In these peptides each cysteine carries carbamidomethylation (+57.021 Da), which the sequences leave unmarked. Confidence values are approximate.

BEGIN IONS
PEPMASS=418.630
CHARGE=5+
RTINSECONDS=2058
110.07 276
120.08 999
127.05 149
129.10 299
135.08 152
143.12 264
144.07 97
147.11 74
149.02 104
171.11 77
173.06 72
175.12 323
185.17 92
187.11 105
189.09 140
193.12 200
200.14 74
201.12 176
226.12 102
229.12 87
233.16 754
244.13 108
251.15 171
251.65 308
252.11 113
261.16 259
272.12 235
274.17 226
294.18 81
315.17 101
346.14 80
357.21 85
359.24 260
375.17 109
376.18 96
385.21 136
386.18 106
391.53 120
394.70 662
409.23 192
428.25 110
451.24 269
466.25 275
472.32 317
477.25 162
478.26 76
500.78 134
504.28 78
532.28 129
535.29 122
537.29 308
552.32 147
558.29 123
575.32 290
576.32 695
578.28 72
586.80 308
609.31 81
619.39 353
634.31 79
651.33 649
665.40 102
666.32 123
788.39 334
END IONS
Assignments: 175.12 y1, 409.23 y3, 466.25 y4, 537.29 y5, 651.33 y6, 788.39 y7, 394.70 y7++, 451.24 y8++, 500.78 y9++, 558.29 y10++, 586.80 y11++, 391.53 y11+++, 634.31 y6-NH3, 386.18 y7-NH3++, 578.28 y11-NH3++, 226.12 int(AGP), 272.12 int(GDV), 315.17 int(AKD), 357.21 int(KDL), 376.18 int(DLF), 385.21 int(IGDV), 428.25 int(AKDL), 504.28 int(KDLF), 110.07 imm(H), 120.08 imm(F)
First choice: TKAKDLFIGDVIHNAGPHR
Reliability: 99%
Formula: C93H149N29O26
Explained intensity: 46%
Bond coverage: 10 of 18
Protein's organism: Homo sapiens
Neutral mass: 2088.114 Da
Residues the ladder does not order: T1-I8, P17-H18

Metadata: The sample is from Homo sapiens. Proteins were subjected to digestion with trypsin. How were the ions fragmented? By HCD.